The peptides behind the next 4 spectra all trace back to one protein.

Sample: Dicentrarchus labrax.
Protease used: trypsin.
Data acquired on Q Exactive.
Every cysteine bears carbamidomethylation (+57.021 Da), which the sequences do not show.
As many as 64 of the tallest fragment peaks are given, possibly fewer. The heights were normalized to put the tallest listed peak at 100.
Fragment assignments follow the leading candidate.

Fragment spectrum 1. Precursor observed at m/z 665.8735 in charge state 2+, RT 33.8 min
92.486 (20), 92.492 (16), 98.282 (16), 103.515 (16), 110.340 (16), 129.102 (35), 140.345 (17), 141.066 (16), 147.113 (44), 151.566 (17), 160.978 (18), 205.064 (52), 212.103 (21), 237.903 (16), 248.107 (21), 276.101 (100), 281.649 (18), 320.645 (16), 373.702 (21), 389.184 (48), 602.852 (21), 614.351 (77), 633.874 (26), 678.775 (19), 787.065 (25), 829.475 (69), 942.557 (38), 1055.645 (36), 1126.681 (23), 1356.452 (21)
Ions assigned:
b3: 276.10
y5: 614.35
y7: 829.48
b2: 205.06
b4: 389.18
y1: 147.11
y8: 942.56
y9: 1055.65
y1-H2O: 129.10
prec-CH4SO(2+): 633.87
y10: 1126.68
b3-CH4SO: 212.10
a3: 248.11
b2-CH4SO: 141.07
Peptide matches:
1. M[Oxidation]GALISKPQLEK | 99%

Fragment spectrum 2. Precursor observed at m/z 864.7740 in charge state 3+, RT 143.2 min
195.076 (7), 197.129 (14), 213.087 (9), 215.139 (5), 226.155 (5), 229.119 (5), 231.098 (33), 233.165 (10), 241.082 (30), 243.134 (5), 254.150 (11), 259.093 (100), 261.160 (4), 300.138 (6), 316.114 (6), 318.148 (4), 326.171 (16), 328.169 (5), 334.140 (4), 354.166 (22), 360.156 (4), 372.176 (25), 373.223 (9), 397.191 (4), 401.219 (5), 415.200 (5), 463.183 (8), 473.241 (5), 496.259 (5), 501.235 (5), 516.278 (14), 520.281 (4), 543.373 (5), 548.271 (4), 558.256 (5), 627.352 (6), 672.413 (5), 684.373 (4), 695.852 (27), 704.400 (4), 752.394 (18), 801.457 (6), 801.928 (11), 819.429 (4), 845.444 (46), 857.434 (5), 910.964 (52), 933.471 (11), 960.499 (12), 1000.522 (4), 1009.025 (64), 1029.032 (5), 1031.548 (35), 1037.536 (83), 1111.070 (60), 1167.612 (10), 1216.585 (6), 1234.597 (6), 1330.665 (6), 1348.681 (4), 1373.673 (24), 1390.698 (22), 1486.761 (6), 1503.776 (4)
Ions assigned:
b2: 259.09
y18(2+): 1037.54
y17(2+): 1009.03
y19(2+): 1111.07
y15(2+): 910.96
y14(2+): 845.44
y8: 1031.55
a2: 231.10
b2-H2O: 241.08
y11(2+): 695.85
b3: 372.18
y11-NH3: 1373.67
b3-H2O: 354.17
y11: 1390.70
y12(2+): 752.39
y8(2+): 516.28
internal PV: 197.13
y16(2+): 960.50
y13(2+): 801.93
internal GPV: 254.15
y20(2+): 1167.61
internal IF-CO: 233.17
y6: 801.46
y12-NH3: 1486.76
internal PVMSVL: 627.35
internal VMS-H2O: 300.14
internal PVMS: 415.20
internal EI-CO: 215.14
b4-H2O: 501.24
internal EI: 243.13
internal LPFD: 473.24
y5: 672.41
internal EV: 229.12
internal PVM: 328.17
b5-H2O: 558.26
y4: 543.37
internal FGPV: 401.22
y12: 1503.78
internal PFD: 360.16
internal IF: 261.16
internal VMS: 318.15
Peptide matches:
1. EEIFGPVMSVLPFDTEEEVIRR | 99%

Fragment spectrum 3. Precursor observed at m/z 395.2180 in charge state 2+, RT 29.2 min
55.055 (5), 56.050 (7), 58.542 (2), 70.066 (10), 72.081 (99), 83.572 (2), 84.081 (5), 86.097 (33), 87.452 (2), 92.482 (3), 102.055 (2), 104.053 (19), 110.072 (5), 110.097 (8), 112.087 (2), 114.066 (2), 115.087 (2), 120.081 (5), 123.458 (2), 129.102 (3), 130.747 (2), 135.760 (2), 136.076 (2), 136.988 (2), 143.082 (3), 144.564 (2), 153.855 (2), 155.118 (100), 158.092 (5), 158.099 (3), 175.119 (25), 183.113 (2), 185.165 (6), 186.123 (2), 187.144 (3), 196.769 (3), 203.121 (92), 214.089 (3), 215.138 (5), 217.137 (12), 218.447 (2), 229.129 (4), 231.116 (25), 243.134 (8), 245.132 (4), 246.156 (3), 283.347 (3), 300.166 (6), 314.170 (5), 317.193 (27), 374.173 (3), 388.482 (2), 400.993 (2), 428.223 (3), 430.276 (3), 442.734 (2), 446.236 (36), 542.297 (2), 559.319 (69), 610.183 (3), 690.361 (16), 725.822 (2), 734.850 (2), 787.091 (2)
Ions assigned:
immonium V: 72.08
a2: 203.12
y5: 559.32
y4: 446.24
immonium L/I: 86.10
y3: 317.19
y1: 175.12
b2: 231.12
immonium M: 104.05
y6: 690.36
internal ML-CO: 217.14
internal LE: 243.13
y3-NH3: 300.17
internal LE-CO: 215.14
internal LEA: 314.17
y1-NH3: 158.09
y2-NH3: 229.13
internal ML: 245.13
internal AA: 143.08
y4-H2O: 428.22
y2: 246.16
internal MLE: 374.17
immonium R-NH3: 112.09
immonium E: 102.06
y5-NH3: 542.30
internal AA-CO: 115.09
Peptide matches:
1. VMLEAAR | 99%

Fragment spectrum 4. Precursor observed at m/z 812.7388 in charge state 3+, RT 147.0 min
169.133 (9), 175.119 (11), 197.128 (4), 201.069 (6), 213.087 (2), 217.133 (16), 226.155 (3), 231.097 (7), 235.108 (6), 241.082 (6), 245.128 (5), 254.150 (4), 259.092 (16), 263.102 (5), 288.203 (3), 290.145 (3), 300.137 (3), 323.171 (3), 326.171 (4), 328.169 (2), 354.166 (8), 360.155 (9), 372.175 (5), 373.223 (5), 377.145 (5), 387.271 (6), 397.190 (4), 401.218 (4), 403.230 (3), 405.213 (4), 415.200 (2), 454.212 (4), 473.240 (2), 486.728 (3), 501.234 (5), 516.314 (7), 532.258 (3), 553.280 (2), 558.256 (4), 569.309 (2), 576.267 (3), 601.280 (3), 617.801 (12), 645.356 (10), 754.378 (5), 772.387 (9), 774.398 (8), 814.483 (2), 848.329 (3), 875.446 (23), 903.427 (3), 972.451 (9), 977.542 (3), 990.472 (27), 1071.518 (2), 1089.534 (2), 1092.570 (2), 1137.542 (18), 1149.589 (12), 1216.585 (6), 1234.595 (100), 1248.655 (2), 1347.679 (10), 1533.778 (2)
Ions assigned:
y10: 1234.60
y7: 875.45
y9: 1137.54
internal PF-CO: 217.13
b2: 259.09
y10(2+): 617.80
y1: 175.12
y11: 1347.68
y5: 645.36
internal PV-CO: 169.13
b9-H2O: 972.45
b7: 772.39
internal PFD: 360.16
b3-H2O: 354.17
y6: 774.40
a2: 231.10
y4: 516.31
y3: 387.27
b2-H2O: 241.08
y10-H2O: 1216.59
internal FD-CO: 235.11
internal PF: 245.13
b7-H2O: 754.38
internal FD: 263.10
b4-H2O: 501.23
b3: 372.18
internal PV: 197.13
b5-H2O: 558.26
internal GPV: 254.15
internal FGPV: 401.22
y2: 288.20
b5: 576.27
b8: 903.43
y13: 1533.78
b10-H2O: 1071.52
internal LPFD: 473.24
internal PVM: 328.17
internal PVMS: 415.20
b10: 1089.53
Peptide matches:
1. EEIFGPVMSVLPFDTEEEVIR | 99%

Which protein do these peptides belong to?
Aldehyde dehydrogenase 9 family, member A1a, tandem duplicate 2 (LOC127350611, A0A8P4JYZ5).

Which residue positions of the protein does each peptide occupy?
VMLEAAR (128-134), MGALISKPQLEK (379-390), EEIFGPVMSVLPFDTEEEVIR (442-462), EEIFGPVMSVLPFDTEEEVIRR (442-463).

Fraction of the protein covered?
A total of 41 of 546 residues (8%).